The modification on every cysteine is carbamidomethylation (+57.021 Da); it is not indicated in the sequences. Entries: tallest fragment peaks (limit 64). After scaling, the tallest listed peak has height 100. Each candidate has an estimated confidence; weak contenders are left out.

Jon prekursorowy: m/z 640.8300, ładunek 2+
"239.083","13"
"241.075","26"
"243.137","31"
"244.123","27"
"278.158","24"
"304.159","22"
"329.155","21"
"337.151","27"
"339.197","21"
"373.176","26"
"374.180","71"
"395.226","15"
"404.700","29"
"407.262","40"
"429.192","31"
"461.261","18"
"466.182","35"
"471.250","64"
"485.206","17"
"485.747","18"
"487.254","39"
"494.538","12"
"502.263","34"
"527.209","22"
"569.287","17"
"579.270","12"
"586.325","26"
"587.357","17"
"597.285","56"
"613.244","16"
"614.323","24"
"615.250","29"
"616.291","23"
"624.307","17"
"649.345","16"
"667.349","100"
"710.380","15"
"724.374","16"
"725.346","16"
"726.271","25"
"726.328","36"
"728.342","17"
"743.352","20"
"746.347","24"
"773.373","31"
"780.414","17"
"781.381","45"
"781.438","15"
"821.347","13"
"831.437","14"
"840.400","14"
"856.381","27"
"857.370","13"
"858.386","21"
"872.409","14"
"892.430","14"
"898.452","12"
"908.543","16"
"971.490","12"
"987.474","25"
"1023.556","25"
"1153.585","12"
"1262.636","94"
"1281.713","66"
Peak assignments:
407.262 y(3)
667.349 y(5)
908.543 y(7)
1023.556 y(8)
614.323 b(5)
743.352 b(6)
987.474 b(8)
649.345 y(5)-H2O
597.285 b(5)-NH3
725.346 b(6)-H2O
726.328 b(6)-NH3
856.381 b(7)-H2O
857.370 b(7)-NH3
429.192 b(7)-NH3²⁺
Best candidate: QEDKLEMLFK
Match confidence: almost certain, 99%
Modified residues: none
Formula: C57H93N13O18S
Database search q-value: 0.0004
Taxon: Mus musculus

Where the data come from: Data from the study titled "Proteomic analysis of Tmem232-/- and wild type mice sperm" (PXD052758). organism=Mus musculus. The sample: material: sperm from caudal epididymis; time: 8 weeks old; multiplexed genotypes: Tmem232 knockout and wild type. The peptides result from digestion with trypsin. Instrument of acquisition: timsTOF Pro. The software merged each recognised isotope cluster into one peak at charge 1.